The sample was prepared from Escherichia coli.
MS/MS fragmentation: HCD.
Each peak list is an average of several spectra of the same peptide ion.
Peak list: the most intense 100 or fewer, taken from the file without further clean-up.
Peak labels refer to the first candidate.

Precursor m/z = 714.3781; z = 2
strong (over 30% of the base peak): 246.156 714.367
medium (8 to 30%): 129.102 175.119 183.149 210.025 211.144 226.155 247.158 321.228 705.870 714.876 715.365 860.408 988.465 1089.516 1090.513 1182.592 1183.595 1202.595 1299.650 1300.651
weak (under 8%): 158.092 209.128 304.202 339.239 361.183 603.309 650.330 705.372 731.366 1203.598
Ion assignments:
175.119: y1 +R
246.156: y2 +A
361.183: y3 +D
603.309: y5 +LE
731.366: y6 +Q
860.408: y7 +E
988.465: y8 +Q
1089.516: y9 +T
1202.595: y10 +L
1299.650: y11 +P
650.330: y11++
226.155: b2 +KP
339.239: b3 +L
1182.592: b10
158.092: y1-NH3
209.128: b2-NH3
321.228: b3-H2O
705.372: p-H2O++
705.870: p-NH3++
714.367: p++
183.149: internal PL-CO
211.144: internal PL
247.158: y2 iso1
714.876: p++ iso1
1090.513: y9 iso1
1183.595: b10 iso1
1203.598: y10 iso1
1300.651: y11 iso1
Best match: KPLTQEQLEDAR
Confidence in the match: confident
Explained intensity: 88% | Residues the ladder does not order: L8-E9